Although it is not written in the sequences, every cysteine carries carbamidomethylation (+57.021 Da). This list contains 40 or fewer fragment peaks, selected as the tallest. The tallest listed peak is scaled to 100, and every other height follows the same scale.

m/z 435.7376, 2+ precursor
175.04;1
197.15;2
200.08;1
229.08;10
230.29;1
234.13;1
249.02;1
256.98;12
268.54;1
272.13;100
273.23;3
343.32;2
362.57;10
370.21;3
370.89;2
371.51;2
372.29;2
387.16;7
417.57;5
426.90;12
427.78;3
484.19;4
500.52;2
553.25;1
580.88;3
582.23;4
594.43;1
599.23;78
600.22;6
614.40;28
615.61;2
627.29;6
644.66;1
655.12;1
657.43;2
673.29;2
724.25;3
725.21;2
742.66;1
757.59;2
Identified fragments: 272.13 is y2 +PR, 387.16 is y3 +D, 614.40 is y5 +NL, 256.98 is b2 +IE(me), 484.19 is b4 +NL, 599.23 is b5 +D, 582.23 is b5-NH3, 229.08 is a2, 343.32 is a3, 426.90 is parent-H2O^2, 600.22 is b5 isotope
Proposed sequence: IE(me)NLDPR
Confidence: 85%
Mods: methylation on E2 | Theoretical neutral mass: 869.4607 Da | Explained intensity: 79% | Bonds covered: 3 of 6 | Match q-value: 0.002 | Taxon: Homo sapiens | Measured neutral mass: 869.461 Da | Residues the ladder does not order: I1-E2, N3-L4, P6-R7

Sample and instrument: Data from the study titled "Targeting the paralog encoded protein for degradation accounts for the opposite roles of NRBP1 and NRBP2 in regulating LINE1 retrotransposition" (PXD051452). Taxon: Homo sapiens. The peptides result from digestion with trypsin. The fragment scans are low resolution (about ±0.5 m/z).